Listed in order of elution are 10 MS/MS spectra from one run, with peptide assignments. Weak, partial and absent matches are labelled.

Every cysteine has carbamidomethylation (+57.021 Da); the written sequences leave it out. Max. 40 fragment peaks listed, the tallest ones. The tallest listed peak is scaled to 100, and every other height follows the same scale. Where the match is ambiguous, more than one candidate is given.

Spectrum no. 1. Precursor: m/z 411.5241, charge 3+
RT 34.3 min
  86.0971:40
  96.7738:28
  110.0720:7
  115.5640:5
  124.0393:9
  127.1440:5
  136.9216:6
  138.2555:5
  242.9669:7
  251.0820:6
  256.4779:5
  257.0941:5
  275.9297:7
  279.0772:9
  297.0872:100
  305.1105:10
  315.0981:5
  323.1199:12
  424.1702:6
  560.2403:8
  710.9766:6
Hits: not identified
Observed mass: 1231.550 Da

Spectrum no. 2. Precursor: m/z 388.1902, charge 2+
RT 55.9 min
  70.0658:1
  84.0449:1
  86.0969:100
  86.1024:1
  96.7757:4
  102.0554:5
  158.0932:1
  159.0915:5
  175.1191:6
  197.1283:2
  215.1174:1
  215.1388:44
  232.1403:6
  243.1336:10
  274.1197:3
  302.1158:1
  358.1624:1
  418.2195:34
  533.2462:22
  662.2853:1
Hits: no reliable match
Observed mass: 774.366 Da

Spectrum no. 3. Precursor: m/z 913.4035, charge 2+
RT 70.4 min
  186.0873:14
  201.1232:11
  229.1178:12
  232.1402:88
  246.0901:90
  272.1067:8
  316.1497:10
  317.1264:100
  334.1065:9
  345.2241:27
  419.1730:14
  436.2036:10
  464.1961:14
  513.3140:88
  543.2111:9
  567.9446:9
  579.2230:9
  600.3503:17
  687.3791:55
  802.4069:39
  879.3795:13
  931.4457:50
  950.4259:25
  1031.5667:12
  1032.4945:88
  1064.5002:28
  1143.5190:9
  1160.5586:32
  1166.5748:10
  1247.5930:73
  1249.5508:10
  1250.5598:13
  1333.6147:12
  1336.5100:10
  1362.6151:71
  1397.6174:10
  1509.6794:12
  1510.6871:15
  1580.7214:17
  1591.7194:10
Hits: no reliable match
Observed mass: 1824.792 Da

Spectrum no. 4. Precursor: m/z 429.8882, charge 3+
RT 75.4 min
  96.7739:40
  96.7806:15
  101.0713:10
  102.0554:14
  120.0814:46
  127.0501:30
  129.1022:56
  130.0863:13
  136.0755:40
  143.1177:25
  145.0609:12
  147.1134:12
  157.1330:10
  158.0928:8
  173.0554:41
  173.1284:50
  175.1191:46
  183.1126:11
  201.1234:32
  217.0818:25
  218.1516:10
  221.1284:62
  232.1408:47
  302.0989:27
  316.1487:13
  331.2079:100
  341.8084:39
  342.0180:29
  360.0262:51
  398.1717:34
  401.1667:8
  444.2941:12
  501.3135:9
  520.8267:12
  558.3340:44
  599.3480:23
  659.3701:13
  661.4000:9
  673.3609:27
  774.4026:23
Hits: not identified
Observed mass: 1286.643 Da

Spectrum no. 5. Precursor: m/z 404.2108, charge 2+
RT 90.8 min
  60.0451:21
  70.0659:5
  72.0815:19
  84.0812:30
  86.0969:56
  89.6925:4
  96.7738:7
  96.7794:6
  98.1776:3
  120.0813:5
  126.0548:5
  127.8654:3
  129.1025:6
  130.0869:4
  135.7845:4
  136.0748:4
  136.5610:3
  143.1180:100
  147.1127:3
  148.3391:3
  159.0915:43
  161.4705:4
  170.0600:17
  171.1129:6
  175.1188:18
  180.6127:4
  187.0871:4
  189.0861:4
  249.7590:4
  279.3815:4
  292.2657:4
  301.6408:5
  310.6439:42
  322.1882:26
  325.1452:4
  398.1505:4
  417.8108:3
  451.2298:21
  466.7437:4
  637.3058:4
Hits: no confident match
Observed mass: 806.407 Da

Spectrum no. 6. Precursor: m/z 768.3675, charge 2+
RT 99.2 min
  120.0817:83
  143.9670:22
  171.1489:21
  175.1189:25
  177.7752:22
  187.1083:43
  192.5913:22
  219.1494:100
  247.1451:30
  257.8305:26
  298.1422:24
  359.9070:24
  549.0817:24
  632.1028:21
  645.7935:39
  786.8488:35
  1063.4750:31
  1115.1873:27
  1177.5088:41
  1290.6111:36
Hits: unassigned
Observed mass: 1534.720 Da

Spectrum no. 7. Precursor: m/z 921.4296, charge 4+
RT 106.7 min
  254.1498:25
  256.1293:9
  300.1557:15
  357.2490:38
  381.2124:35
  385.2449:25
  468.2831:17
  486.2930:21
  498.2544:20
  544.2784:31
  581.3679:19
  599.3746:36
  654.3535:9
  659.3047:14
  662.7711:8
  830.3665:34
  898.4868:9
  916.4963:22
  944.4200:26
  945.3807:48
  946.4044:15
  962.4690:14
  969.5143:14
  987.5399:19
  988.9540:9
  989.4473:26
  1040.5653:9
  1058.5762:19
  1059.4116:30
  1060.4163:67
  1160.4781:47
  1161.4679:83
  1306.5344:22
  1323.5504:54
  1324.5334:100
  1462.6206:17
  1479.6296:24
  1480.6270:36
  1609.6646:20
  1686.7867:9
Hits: unidentified
Observed mass: 3681.689 Da

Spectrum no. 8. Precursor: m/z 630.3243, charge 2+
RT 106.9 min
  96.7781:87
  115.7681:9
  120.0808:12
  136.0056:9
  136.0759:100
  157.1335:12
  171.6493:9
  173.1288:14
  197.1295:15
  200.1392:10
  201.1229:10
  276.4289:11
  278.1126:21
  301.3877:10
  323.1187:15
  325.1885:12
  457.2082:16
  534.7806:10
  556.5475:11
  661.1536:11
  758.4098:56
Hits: no peptide assigned
Observed mass: 1258.634 Da

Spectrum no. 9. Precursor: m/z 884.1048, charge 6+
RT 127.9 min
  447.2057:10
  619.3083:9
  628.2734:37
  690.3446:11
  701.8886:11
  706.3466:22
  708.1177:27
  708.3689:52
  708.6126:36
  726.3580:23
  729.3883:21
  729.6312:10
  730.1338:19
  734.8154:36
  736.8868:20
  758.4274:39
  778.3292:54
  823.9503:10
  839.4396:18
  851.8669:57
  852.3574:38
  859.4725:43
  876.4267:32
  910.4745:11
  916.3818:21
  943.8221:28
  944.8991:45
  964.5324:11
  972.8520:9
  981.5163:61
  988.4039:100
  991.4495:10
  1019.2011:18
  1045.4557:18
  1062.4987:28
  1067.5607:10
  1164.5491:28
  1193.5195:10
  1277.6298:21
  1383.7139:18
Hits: no reliable match
Observed mass: 5298.585 Da

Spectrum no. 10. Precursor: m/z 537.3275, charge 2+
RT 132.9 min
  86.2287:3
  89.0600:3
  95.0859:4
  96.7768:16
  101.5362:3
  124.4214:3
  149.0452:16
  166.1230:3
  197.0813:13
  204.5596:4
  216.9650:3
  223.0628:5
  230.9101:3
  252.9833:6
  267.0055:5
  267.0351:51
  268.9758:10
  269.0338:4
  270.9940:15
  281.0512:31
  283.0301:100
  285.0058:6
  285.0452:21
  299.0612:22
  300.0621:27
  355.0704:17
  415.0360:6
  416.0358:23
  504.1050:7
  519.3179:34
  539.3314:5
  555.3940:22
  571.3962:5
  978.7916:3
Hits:
- LFQNIAVIR, probability 50%
Observed mass: 1072.640 Da
Marked peaks: {"y_5": 571.3962}

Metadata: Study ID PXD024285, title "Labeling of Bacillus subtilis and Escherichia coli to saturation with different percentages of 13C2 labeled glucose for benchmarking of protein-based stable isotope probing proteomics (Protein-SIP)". Species listed for the study: Escherichia coli and Bacillus subtilis subsp. subtilis 6051-HGW. Benchmark for protein-based stable isotope probing: Escherichia coli and Bacillus subtilis pure cultures were grown to saturation labeling with glucose in which 0 to 10% was replaced by single-carbon labeled 13C2 glucose (eight levels, triplicate cultures). Proteomes were measured to test algorithms estimating 13C content of peptides. Sample details: strain: K12; material: cells; medium: M9 minimal medium with glucose; treatment: glucose-2-13C labeling; dose: 0% 13C2 glucose (natural abundance). Digestion was done with trypsin. For these measurements the instrument was Q Exactive Plus and fragmentation was done by HCD.